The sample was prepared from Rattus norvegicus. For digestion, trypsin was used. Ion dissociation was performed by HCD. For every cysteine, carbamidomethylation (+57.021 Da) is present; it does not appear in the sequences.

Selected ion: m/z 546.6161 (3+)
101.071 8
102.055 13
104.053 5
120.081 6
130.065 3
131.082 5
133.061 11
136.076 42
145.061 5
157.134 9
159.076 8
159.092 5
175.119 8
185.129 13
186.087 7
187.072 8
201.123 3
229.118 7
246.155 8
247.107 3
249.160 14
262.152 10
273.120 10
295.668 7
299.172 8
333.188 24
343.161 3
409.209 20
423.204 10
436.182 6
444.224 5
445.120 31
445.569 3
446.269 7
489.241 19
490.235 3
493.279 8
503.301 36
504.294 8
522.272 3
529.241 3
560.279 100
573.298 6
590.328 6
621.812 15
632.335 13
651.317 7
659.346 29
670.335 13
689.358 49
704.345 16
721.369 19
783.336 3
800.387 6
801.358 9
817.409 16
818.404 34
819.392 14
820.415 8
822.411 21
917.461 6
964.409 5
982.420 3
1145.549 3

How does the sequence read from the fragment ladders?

Neutral precursor mass: 1636.826 Da, from m/z 546.6161 at charge 3+.

Start at 19.018 (water plus a proton) and follow the y series from the C-terminus:
y1 175.119: +156.101 = R
y2 262.152: +87.033 = S
y3 333.188: +71.036 = A
y4 446.269: +113.081 = L/I
y5 503.301: +57.032 = G
y6 632.335: +129.034 = E
y7 689.358: +57.023 = G
y8 818.404: +129.046 = E
y9 917.461: +99.057 = V
y11 1145.549: +228.088 = tentatively M + P, or N + N, order unknown
How far from the last y ion to MH+? 492.28 = a stretch that the mass alone does not identify

From a start of one proton (1.007), the b ions read from the N-terminal end:
b2 185.129: +184.122 = tentatively A + L/I, order unknown
b3 299.172: +114.043 = N
b5 493.279: +194.107 = a mass that would fit P + P
b6 590.328: +97.049 = P
b7 721.369: +131.041 = M

Putting the steps together: [184.122]N[194.107]PMVEGEGLASR. This is not a full sequence. L stands for leucine or isoleucine, which have the same mass.

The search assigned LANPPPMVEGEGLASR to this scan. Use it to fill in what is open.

- LA: calculated 184.121, observed 184.122
- PP: calculated 194.106, observed 194.107
The peptide's calculated mass is 1636.824 Da.

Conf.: 99%
Ion assignments:
  175.119 y1
  262.152 y2
  333.188 y3
  446.269 y4
  503.301 y5
  632.335 y6
  689.358 y7
  818.404 y8
  917.461 y9
  1145.549 y11
  621.812 y12++
  670.335 y13++
  185.129 b2
  299.172 b3
  493.279 b5
  590.328 b6
  721.369 b7
  800.387 y8-H2O
  573.298 b6-NH3
  704.345 b7-NH3
  157.134 a2
  423.204 internal PPPM
  522.272 internal PPPMV
  651.317 internal PPPMVE
  102.055 imm E
  104.053 imm M